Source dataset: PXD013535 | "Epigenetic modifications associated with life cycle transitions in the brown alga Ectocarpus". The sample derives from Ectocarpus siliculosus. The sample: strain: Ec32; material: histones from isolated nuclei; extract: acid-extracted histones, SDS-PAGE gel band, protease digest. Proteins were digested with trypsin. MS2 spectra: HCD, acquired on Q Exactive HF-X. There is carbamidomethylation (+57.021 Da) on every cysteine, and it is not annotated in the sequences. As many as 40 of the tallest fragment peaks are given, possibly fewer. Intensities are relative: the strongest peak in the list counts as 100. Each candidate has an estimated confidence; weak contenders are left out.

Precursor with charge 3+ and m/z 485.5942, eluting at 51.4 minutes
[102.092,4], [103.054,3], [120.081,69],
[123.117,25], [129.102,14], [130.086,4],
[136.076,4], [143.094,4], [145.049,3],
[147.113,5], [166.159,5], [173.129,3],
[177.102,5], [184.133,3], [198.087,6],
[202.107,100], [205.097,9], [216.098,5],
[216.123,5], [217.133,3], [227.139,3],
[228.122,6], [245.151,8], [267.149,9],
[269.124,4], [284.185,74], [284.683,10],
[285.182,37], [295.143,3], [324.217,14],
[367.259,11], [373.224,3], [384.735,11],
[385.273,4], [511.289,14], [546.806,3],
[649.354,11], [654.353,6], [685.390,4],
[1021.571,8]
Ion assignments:
147.113	y1
649.354	y5
1021.571	y8
511.289	y8^2
546.806	y9^2
654.353	y12^2
205.097	b2
129.102	y1-H2O
130.086	y1-NH3
177.102	a2
198.087	internal-GAS-H2O
216.098	internal-GAS
373.224	internal-PFK
120.081	immonium F
136.076	immonium Y
Likeliest peptide: FGASAPFKPLYEK (confidence 0.99)
PTMs: none; Formula: C71H103N15O18; Calculated monoisotopic mass: 1453.7606 Da; Error: +0.2 ppm; Matched intensity: 32%; Backbone bonds with an ion: 6 of 12; From protein: transketolase (Esi_0198_0021, D8LHQ1); Residues the ladder does not order: A3-S4, P6-K8, P9-E12